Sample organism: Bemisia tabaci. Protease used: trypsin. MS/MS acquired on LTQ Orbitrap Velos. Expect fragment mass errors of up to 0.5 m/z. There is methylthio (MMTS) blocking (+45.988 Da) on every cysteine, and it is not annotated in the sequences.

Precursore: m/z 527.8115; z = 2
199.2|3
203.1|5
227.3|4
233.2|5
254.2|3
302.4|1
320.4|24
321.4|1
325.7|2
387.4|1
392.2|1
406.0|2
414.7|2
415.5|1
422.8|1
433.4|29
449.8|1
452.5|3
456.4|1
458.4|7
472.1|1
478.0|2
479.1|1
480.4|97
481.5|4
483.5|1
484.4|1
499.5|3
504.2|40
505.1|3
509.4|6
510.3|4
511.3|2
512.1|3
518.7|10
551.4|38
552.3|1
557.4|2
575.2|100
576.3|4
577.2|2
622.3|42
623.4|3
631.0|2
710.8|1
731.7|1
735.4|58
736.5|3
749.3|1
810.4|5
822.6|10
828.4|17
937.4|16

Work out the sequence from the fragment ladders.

The neutral mass is 1053.608 Da for the 2+ precursor at m/z 527.8115.

With water plus a proton (19.018) as the starting point, the y ladder from the C-terminus reads:
y2 233.2: +214.2 = a gap that may be D + V, or L/I + T (this step gives no order)
y3 320.4: +87.2 = S
y4 433.4: +113.0 = L/I
y5 504.2: +70.8 = A
y6 575.2: +71.0 = A
y ion 828.4: +253.2 = a gap that may be P + R (this step gives no order)
Delta (MH+ - last y): 226.2 = a gap that may be E + P, or L/I + L/I (this step gives no order)

b ions: N-terminus first, starting mass one proton (1.007):
b2 227.3: +226.3 = a gap that may be E + P, or L/I + L/I (this step gives no order)
b ion 480.4: +253.1 = a gap that may be P + R (this step gives no order)
b ion 551.4: +71.0 = A
b ion 622.3: +70.9 = A
b ion 735.4: +113.1 = L/I
b ion 822.6: +87.2 = S
b ion 937.4: +114.8 = D
From the last b ion to the whole peptide (MH+ - H2O): 99.2 = V

That gives [226.3][253.1]AALSDV; these steps do not settle the rest. Each L may be isoleucine.

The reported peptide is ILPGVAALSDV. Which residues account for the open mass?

IL weighs 226.168, for the gap of 226.3.
PGV weighs 253.143, for the gap of 253.1.
The whole peptide comes to 1053.607 Da, against 1053.608 measured.

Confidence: very high, 99%
Labelled peaks: 199.2 is a2; 227.3 is b2; 233.2 is y2; 320.4 is y3; 433.4 is y4; 480.4 is b5; 481.5 is b5 13C; 504.2 is y5; 505.1 is y5 13C; 518.7 is p-H2O++; 551.4 is b6; 552.3 is b6 13C; 557.4 is y6-H2O; 575.2 is y6; 576.3 is y6 13C; 622.3 is b7; 623.4 is b7 13C; 735.4 is b8; 736.5 is b8 13C; 810.4 is y9-H2O; 822.6 is b9; 828.4 is y9; 937.4 is b10